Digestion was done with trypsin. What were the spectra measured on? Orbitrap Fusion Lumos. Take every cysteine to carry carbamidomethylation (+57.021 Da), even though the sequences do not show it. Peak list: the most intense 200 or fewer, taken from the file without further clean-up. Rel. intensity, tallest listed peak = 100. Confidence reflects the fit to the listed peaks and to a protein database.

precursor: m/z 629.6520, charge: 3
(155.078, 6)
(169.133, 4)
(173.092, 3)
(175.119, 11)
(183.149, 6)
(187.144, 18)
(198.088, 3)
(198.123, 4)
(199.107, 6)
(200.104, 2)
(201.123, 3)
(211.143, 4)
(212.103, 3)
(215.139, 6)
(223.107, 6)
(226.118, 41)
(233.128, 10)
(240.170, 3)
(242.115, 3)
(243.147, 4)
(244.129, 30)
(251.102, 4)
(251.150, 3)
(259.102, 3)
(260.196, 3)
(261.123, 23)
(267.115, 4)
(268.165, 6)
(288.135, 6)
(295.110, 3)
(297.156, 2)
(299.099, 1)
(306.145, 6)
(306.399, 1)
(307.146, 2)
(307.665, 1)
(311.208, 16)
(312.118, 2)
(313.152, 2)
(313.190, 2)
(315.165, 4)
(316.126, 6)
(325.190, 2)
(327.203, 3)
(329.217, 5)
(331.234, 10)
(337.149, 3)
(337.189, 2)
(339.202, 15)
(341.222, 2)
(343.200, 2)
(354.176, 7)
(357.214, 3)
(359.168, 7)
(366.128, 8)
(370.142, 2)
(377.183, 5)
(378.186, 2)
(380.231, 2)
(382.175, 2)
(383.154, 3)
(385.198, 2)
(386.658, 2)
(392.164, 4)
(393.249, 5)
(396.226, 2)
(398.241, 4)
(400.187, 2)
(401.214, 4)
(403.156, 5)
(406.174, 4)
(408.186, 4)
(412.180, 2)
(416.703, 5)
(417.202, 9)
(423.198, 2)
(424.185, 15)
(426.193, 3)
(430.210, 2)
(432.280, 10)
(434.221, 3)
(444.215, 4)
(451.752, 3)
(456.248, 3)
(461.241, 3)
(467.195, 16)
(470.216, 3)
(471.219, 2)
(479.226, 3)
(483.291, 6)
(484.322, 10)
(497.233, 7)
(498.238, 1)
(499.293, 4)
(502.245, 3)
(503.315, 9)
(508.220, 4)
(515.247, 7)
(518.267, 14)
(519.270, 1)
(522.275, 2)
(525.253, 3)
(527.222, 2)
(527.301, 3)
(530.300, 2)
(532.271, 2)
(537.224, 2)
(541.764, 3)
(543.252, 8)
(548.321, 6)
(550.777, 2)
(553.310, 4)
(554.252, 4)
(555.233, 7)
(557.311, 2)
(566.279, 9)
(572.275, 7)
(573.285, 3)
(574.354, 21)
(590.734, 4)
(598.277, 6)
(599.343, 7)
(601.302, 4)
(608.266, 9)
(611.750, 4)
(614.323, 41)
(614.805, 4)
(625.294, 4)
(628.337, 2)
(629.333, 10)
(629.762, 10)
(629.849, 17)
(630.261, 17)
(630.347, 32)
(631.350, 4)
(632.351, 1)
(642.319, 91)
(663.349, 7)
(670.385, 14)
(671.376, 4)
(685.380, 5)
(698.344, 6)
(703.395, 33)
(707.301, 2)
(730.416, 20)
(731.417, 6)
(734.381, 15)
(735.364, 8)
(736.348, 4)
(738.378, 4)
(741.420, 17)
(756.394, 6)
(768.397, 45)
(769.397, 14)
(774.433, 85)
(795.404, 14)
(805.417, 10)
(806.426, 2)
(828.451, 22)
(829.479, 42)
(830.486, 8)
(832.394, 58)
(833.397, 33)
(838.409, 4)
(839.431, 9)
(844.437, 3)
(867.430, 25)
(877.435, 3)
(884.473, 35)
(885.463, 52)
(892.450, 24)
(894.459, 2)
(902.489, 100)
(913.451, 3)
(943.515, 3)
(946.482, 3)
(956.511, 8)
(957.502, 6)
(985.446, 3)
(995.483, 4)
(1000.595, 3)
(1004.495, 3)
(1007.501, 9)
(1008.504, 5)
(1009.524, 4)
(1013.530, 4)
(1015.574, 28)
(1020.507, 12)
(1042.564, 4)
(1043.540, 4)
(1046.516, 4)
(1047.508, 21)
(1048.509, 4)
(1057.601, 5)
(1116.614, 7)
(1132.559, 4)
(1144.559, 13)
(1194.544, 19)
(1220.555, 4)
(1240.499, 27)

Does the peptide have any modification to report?
Yes, the peptide bears oxidation on M15.

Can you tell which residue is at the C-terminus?
Arginine, i.e. R.

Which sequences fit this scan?
DSRPSVPQQSAADIM(+15.99)LR (99%)

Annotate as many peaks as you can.
  642.32 b6
  614.32 a6
  867.43 b8
  892.45 y8
  828.45 y8-CH4SO
  741.42 y7-CH4SO
  734.38 y6
  670.39 y6-CH4SO
  1020.51 y9
  175.12 y1
  805.42 y7
  484.32 y4-CH4SO
  566.28 y10-NH3++
  839.43 a8
  956.51 y9-CH4SO
  543.25 b5
  663.35 y5
  359.17 b3
  548.32 y4
  995.48 b9
  625.29 b6-NH3
  614.81 y11-NH3++
  434.22 b8++
  502.25 y9-NH3++
  541.76 b10++
  313.15 b6-NH3++
  806.43 y7 M+1
Probably mixed in: AATIQAEAATALK, charge 2, m/z 629.85; its peaks: b3 244.13, y2 260.20, y3 331.23, b4 357.21, y4 432.28, y5 503.32, y6 574.35, y7 703.40, y8 774.43, y9 902.49, y10 1015.57